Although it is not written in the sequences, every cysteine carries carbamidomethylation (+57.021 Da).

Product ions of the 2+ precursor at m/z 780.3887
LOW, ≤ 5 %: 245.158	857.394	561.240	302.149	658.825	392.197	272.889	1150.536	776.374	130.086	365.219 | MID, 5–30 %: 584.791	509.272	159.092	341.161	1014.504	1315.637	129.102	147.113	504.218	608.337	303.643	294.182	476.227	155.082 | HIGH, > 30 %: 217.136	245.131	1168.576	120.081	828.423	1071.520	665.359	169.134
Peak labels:
147.113: y1 +K
294.182: y2 +F
365.219: y3 +A
509.272: y5 +GS
608.337: y6 +V
665.359: y7 +G
828.423: y8 +Y
1014.504: y9 +W
1071.520: y10 +G
1168.576: y11 +P
584.791: y11^2+
1315.637: y12 +F
245.131: b2 +IM
392.197: b3 +F
129.102: y1-H2O
130.086: y1-NH3
217.136: a2
155.082: int. PG
302.149: int. FPG
341.161: int. PGW
120.081: imm F
159.092: imm W
Peptide call: IMFPGWYGVGSAFK (confidence 99%)
Theoretical neutral mass: 1558.7643 Da
Taxon: Streptococcus mutans
Precursor neutral mass: 1558.763 Da
Residues the ladder does not order: I1-M2, G10-S11

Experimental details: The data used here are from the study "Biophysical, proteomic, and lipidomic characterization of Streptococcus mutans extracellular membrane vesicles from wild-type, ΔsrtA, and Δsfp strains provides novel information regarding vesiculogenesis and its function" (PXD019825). Derived from Streptococcus mutans serotype C. Experimental condition: material: cytoplasmic membrane; medium: Terleckyj defined medium; genotype: sfp deletion. The protein sample was treated with trypsin for digestion. The mass spectrometer used for acquisition was Q Exactive HF.